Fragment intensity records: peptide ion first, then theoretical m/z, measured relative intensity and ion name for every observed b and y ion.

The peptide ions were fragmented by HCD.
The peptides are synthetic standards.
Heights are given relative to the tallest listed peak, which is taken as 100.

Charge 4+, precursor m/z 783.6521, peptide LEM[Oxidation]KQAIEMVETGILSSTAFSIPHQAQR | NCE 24
175.119 15.1 "y1",
243.134 29.9 "b2",
374.215 7.9 "y3",
545.767 24.7 "b9^2+",
595.301 10.8 "b10^2+",
628.331 15.5 "y11^2+",
659.823 23.2 "b11^2+",
671.847 36.6 "y12^2+",
710.347 16.9 "b12^2+",
715.363 86.3 "y13^2+",
736.385 68.7 "y6",
738.857 23.6 "b13^2+",
771.905 100.0 "y14^2+",
795.399 13.1 "b14^2+",
828.447 29.3 "y15^2+",
830.444 9.5 "b7",
851.941 6.6 "b15^2+",
856.958 73.7 "y16^2+",
907.481 49.0 "y17^2+",
936.501 22.0 "y8",
963.825 13.6 "y26^3+",
972.003 51.3 "y18^2+",
986.496 7.3 "b27^3+",
1021.537 11.6 "y19^2+",
1025.016 9.6 "b19^2+",
1083.569 9.5 "y9",
1090.527 15.5 "b9"

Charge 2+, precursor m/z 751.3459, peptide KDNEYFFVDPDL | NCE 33
132.102 4.9 "y1",
244.129 4.2 "b2",
247.129 12.8 "y2",
344.182 100.0 "y3",
358.172 3.2 "b3",
399.177 0.5 "b6^2+",
459.209 27.7 "y4",
487.215 7.7 "b4",
558.277 1.1 "y5",
650.278 12.0 "b5",
705.345 1.6 "y6",
797.346 19.0 "b6",
852.414 0.6 "y7",
944.415 14.4 "b7",
1015.477 3.5 "y8",
1043.483 10.2 "b8",
1158.510 16.9 "b9",
1370.590 1.0 "b11"

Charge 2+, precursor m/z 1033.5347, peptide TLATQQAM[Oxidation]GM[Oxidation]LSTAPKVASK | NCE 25
286.176 18.3 "b3",
305.182 50.0 "y3",
629.398 100.0 "y6",
700.435 27.8 "y7",
714.378 17.8 "b7",
840.426 29.0 "y16^2+",
888.515 27.8 "y9",
890.950 49.5 "y17^2+",
926.469 69.1 "y18^2+",
1148.634 17.6 "y11",
1205.656 17.3 "y12",
1423.728 34.5 "y14",
1437.671 19.3 "b14",
1534.724 18.9 "b15",
1551.787 19.5 "y15",
1761.887 21.4 "b17"

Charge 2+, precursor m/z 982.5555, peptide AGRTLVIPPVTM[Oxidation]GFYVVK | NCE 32
147.113 18.2 "y1",
246.181 12.6 "y2",
285.167 3.8 "b3",
345.250 4.9 "y3",
502.816 3.2 "b10^2+",
508.313 6.6 "y4",
598.367 10.9 "b6",
655.368 8.5 "b13^2+",
711.451 100.0 "b7",
712.403 4.4 "y6",
728.903 7.0 "b14^2+",
808.504 5.1 "b8",
810.434 10.0 "b15^2+",
859.969 3.8 "b16^2+",
960.486 7.2 "y8",
1004.625 15.6 "b10",
1105.673 8.7 "b11",
1253.660 15.5 "y11",
1456.798 6.3 "b14",
1718.930 4.7 "b16"

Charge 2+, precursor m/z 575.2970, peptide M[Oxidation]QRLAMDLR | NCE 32
175.119 11.2 "y1",
276.101 0.7 "b2",
288.203 100.0 "y2",
403.230 0.8 "y3",
431.699 1.2 "b7^2+",
432.202 0.9 "b3",
501.779 1.1 "y8^2+",
534.270 1.6 "y4",
605.308 2.8 "y5",
718.392 2.6 "y6",
747.364 0.7 "b6",
862.391 38.9 "b7",
975.475 0.8 "b8"

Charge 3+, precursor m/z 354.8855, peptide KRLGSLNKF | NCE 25
143.105 0.9 "b2^2+",
166.086 100.0 "y1",
228.158 2.4 "b4^2+",
261.158 12.8 "y4^2+",
271.674 3.8 "b5^2+",
285.203 5.5 "b2",
294.181 32.2 "y2",
304.674 4.8 "y5^2+",
385.238 11.7 "b7^2+",
389.727 1.2 "y7^2+",
398.287 1.2 "b3",
408.224 61.4 "y3",
449.285 29.2 "b8^2+",
455.309 5.4 "b4",
467.777 37.7 "y8^2+",
521.308 19.7 "y4",
542.341 6.0 "b5",
608.340 8.8 "y5",
655.425 16.0 "b6",
665.362 7.6 "y6",
769.468 30.6 "b7",
778.446 2.8 "y7"

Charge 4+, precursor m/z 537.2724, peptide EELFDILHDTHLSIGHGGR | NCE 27
213.614 1.5 "y4^2+",
259.092 11.3 "b2",
289.162 4.9 "y3",
342.183 1.4 "y7^2+",
345.521 10.2 "y10^3+",
398.725 8.0 "y8^2+",
426.221 4.1 "y4",
429.550 15.7 "y12^3+",
467.244 26.8 "y13^3+",
483.242 11.7 "y5",
504.939 21.8 "y14^3+",
517.778 8.5 "y10^2+",
543.281 84.6 "y15^3+",
575.292 7.7 "y11^2+",
592.304 100.0 "y16^3+",
596.326 5.7 "y6",
629.999 48.2 "y17^3+",
643.821 19.9 "y12^2+",
673.013 1.9 "y18^3+",
683.358 11.2 "y7",
700.363 19.4 "y13^2+",
756.905 4.0 "y14^2+",
796.442 3.9 "y8",
814.419 10.9 "y15^2+",
887.953 1.8 "y16^2+"

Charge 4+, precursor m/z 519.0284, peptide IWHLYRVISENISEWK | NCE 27
147.113 9.0 "y1",
275.137 5.7 "y4^2+",
300.171 5.5 "b2",
331.679 4.3 "y5^2+",
333.192 24.7 "y2",
361.215 1.7 "b8^3+",
433.240 3.7 "b10^3+",
435.243 2.8 "b6^2+",
437.230 9.7 "b3",
462.235 18.5 "y3",
471.254 3.0 "b11^3+",
484.777 5.6 "b7^2+",
541.319 13.6 "b8^2+",
549.267 100.0 "y4",
550.314 4.0 "b4",
584.835 15.3 "b9^2+",
649.356 42.8 "b10^2+",
654.007 3.6 "y15^3+",
662.351 11.5 "y5",
706.378 86.3 "b11^2+",
762.920 3.8 "b12^2+",
776.394 2.5 "y6",
1081.630 6.2 "b8",
1297.705 3.0 "b10"